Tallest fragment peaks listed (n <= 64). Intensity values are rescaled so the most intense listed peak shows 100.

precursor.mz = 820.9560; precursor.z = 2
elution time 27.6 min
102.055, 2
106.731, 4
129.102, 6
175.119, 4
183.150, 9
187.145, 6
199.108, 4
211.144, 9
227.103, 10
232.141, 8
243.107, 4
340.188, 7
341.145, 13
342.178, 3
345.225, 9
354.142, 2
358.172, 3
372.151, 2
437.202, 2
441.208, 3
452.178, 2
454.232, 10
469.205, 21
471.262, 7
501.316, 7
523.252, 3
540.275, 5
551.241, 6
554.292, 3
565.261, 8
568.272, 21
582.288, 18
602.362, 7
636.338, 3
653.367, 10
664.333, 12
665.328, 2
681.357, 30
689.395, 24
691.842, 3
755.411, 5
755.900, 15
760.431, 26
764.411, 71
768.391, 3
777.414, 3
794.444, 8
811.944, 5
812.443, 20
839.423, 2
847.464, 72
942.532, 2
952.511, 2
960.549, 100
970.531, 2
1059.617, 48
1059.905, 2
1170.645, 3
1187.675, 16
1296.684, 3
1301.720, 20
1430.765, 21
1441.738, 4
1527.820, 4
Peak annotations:
175.119 → y1
232.141 → y2
345.225 → y3
501.316 → y5
602.362 → y6
689.395 → y7
760.431 → y8
847.464 → y9
960.549 → y10
1059.617 → y11
1187.675 → y12
1301.720 → y13
1430.765 → y14
1527.820 → y15
764.411 → y15++
211.144 → b2
340.188 → b3
454.232 → b4
582.288 → b5
681.357 → b6
794.444 → b7
952.511 → b9
1296.684 → b13
942.532 → y10-H2O
1170.645 → y12-NH3
755.411 → y15-H2O++
755.900 → y15-NH3++
437.202 → b4-NH3
565.261 → b5-NH3
664.333 → b6-NH3
777.414 → b7-NH3
183.150 → a2
554.292 → a5
653.367 → a6
811.944 → prec-H2O++
812.443 → prec-NH3++
199.108 → int PE-CO
227.103 → int PE
243.107 → int NQ
341.145 → int PEN
342.178 → int NQV
354.142 → int ENQ-H2O
372.151 → int ENQ
469.205 → int PENQ
568.272 → int PENQV
102.055 → immonium E
Peptide candidates:
1. IPENQVLSASTGVIGR	near certain
Modified residues: none; Molecular formula: C70H121N21O24; Theoretical neutral mass: 1639.8893 Da; Precursor error: +4.9 ppm; Matched intensity: 92%; Residues whose order the peaks leave open: G12-V13

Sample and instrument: Species in the dataset: Nitratidesulfovibrio vulgaris str. Hildenborough and Methanococcus maripaludis S2. Sample details: treatment: monoculture; material: whole cells; medium: CCMA medium, anaerobic, 37 °C; time: stationary phase. Proteins were subjected to digestion with trypsin. Spectra were recorded on Orbitrap Exploris 480 using HCD fragmentation.